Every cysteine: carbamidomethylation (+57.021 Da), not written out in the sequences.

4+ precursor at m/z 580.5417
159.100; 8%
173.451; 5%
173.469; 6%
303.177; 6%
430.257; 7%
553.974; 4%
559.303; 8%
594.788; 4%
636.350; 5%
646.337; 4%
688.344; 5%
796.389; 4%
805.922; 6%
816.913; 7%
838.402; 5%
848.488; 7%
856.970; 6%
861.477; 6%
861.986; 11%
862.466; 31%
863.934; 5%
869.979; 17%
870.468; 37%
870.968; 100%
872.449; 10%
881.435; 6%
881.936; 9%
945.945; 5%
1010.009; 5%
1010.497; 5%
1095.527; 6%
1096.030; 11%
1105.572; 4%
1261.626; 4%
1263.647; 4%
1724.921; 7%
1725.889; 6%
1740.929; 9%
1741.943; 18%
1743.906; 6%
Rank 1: ERTLELQASSEQDKEEWIK, 0.90
Chemical formula: C99H159N27O37 | Explained intensity: 19% | Backbone bonds with an ion: 7 of 18 | Source protein: FYVE, RhoGEF and PH domain-containing protein 4 (Fgd4, Q91ZT5) | Protein positions: 496-514 | Protein's organism: Mus musculus | Measured neutral mass: 2318.138 Da | Order taken from the database: E1-R2, T3-S10, Q12-K14, W17-I18
Fragment matches: c18²⁺+i (1096.030) | c15²⁺+i (881.936) | z4 (559.303) | c14²⁺ (816.913) | z3 (430.257) | c18²⁺ (1095.527) | c2 (303.177) | c15²⁺ (881.435) | z5 (688.344) | c16²⁺ (945.945) | c11 (1261.626) | z9²⁺ (594.788)

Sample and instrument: The sample was sourced from Mus musculus. Sample details: run type: fraction series; strain: C57BL/6; material: hippocampus; extract: synaptosome fraction; treatment: DSSO cross-linking; fraction: SCX fraction 19. Digestion: trypsin. Instrument: LTQ Orbitrap Elite, ETD.